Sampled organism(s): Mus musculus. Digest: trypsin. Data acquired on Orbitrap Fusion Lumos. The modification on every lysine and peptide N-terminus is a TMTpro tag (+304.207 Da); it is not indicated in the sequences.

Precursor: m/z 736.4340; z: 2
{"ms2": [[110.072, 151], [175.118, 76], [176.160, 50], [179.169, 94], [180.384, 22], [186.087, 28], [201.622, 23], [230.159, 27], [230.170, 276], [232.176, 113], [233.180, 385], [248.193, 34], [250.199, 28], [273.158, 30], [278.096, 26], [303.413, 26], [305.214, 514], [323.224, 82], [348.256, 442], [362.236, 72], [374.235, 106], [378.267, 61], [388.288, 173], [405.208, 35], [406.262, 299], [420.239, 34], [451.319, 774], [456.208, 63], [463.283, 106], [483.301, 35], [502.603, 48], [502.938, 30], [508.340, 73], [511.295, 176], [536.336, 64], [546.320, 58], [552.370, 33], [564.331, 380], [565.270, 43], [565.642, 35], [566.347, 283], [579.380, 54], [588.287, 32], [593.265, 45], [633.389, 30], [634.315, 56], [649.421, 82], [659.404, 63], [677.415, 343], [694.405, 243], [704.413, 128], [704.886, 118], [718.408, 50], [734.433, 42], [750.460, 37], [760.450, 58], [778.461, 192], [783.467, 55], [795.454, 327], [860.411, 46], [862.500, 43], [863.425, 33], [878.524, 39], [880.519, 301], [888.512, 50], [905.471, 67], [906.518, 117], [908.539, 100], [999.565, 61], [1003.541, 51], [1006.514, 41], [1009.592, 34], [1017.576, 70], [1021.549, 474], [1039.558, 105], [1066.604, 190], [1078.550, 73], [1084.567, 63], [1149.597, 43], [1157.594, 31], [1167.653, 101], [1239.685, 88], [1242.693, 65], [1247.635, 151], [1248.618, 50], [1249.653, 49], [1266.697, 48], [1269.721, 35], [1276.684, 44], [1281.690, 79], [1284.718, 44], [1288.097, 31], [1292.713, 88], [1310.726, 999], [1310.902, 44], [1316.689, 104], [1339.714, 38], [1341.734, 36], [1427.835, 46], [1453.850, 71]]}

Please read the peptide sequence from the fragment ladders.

The precursor is at m/z 736.4340, its charge is 2+, and its neutral mass is 1470.853 Da.

y ions: C-terminus first, starting mass water plus a proton (19.018):
y1 451.319: +432.301 = K(+304.21)
y3 694.405: +243.086 = a gap consistent with D + Q, or E + N, or G + W
y4 795.454: +101.049 = T
y5 908.539: +113.085 = L/I
y6 1009.592: +101.053 = T
y7 1066.604: +57.012 = G
How far from the last y ion to MH+? 405.26 = T with the terminal +304.21

Reading from the N-terminal end, the b series starts at a proton (1.007):
b1 406.262: +405.255 = T with the terminal +304.21
b2 463.283: +57.021 = G
b3 564.331: +101.048 = T
b4 677.415: +113.084 = L/I
b5 778.461: +101.046 = T
b7 1021.549: +243.088 = a gap consistent with D + Q, or E + N, or G + W
Going from the last b ion to the whole peptide (MH+ minus water): 432.30 = K(+304.21)

Together the steps give TGTLT(243.088 Da)K, with each open stretch written as its mass. L is written for L/I.

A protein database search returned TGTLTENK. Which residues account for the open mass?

243.088 Da is EN, whose residues add up to 243.086.
Total: 1470.854 Da calculated, 1470.853 Da from the precursor.

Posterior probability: 0.99
Labelled peaks:
  451.32 y_1
  305.21 cleaved tag
  1021.55 b_7
  564.33 b_3
  677.42 b_4
  795.45 y_4
  406.26 b_1
  694.41 y_3
  778.46 b_5
  1066.60 y_7
  463.28 b_2
  908.54 y_5
  649.42 a_4
  536.34 a_3
  659.40 b_4-H2O
  378.27 a_1
  546.32 b_3-H2O
  760.45 b_5-H2O
  1003.54 b_7-H2O
  1009.59 y_6